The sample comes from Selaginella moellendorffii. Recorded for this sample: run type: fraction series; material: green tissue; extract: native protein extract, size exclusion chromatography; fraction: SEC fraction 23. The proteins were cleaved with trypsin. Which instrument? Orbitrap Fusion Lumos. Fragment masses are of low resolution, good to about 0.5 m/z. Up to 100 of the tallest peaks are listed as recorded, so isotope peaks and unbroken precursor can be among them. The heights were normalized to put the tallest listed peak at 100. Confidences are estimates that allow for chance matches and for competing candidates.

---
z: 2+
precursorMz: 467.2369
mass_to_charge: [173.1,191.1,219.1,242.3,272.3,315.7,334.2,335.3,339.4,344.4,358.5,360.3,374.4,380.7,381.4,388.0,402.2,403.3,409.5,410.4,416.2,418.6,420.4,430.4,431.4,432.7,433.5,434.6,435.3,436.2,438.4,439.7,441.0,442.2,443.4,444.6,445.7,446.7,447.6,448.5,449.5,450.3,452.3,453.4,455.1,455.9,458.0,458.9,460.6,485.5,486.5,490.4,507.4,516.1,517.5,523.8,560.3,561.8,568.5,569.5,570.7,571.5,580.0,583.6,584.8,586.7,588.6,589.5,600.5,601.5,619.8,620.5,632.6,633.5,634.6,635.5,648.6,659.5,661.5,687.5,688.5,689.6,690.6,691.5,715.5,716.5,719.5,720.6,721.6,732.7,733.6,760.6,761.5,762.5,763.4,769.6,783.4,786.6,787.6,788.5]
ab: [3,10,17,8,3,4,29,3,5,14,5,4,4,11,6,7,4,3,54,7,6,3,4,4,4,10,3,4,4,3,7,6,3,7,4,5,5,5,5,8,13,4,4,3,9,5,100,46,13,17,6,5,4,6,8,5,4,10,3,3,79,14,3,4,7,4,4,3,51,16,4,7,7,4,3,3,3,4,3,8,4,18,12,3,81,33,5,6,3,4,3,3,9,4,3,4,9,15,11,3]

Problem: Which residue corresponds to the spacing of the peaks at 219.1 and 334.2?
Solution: Gap 115.1: aspartate (D), residue mass 115.0.

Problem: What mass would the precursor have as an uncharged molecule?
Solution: Taking the proton mass 1.00728 off the m/z and then multiplying by 2 gives 932.459 Da.

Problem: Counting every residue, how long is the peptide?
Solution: The peptide is 8 residues long.

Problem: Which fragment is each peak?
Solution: 191.1 is a2, 219.1 is b2, 334.2 is b3, 374.4 is y3, 458.0 is parent-H2O++, 600.5 is y5, 601.5 is y5 13C, 659.5 is b6, 715.5 is y6, 716.5 is y6 13C, 786.6 is y7

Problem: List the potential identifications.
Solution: FADPEVQK (very strong)

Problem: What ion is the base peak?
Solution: At m/z 458.0 the ion is parent-H2O++, which denotes the whole peptide after loss of water.

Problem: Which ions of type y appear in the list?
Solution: y3, y5, y6 and y7.

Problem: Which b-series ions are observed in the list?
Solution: b2, b3 and b6.

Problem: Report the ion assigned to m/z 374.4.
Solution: mz=374.4; ion=y3; description=the last 3 residues (VQK), charge 1+